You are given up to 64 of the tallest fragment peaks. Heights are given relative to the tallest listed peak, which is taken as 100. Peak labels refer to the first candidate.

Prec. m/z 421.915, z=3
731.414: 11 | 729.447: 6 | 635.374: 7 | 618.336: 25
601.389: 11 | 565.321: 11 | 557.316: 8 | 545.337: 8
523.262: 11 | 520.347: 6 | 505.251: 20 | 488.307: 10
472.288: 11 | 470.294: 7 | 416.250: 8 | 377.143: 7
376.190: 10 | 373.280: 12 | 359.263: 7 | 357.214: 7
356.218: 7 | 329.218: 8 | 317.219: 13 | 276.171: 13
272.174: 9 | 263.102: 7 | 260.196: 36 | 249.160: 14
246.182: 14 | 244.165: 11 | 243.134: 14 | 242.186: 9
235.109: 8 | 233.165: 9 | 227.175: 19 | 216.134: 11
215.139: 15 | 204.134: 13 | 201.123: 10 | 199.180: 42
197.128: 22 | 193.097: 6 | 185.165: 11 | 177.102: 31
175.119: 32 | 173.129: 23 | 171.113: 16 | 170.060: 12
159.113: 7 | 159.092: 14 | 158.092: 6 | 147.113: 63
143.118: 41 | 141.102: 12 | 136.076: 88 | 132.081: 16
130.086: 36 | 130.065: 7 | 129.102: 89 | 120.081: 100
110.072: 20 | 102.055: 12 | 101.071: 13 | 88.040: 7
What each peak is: 147.113 y1+ +K | 260.196 y2+ +I | 373.280 y3+ +I | 520.347 y4+ +F | 635.374 y5+ +D | 216.134 b2+ +SK | 329.218 b3+ +I | 416.250 b4+ +S | 129.102 y1-H2O+ | 130.086 y1-NH3+ | 242.186 y2-H2O+ | 731.414 y6-H2O+ | 249.160 b5-H2O++ | 377.143 internal-NDF | 88.040 Imm-D | 120.081 Imm-F
Best candidate: SKISVNDFIIK, probability 0.99
PTMs: none
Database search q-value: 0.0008
Organism: Homo sapiens
Stretches of unproven order: S1-K2, V5-N6

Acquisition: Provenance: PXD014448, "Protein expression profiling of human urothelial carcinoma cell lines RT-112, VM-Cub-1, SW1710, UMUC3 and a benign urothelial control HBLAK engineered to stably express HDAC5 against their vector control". The sample derives from Homo sapiens. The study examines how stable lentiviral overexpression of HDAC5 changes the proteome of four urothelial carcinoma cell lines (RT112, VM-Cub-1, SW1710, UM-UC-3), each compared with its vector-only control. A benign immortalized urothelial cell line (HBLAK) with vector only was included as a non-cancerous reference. Cells lysed in urea/thiourea/CHAPS buffer, proteins stacked in acrylamide gel, in-gel trypsin digestion; label-free LC-MS on Ultimate 3000 RSLC with 2 h gradient and Q Exactive Plus, data-dependent top10; MaxQuant LFQ. Sample details: strain: SW1710; material: cultured cells; genotype: empty vector control; health: urothelial carcinoma; medium: DMEM GlutaMAX with 10% fetal calf serum. The digestion used trypsin. Peptide fragmentation: HCD.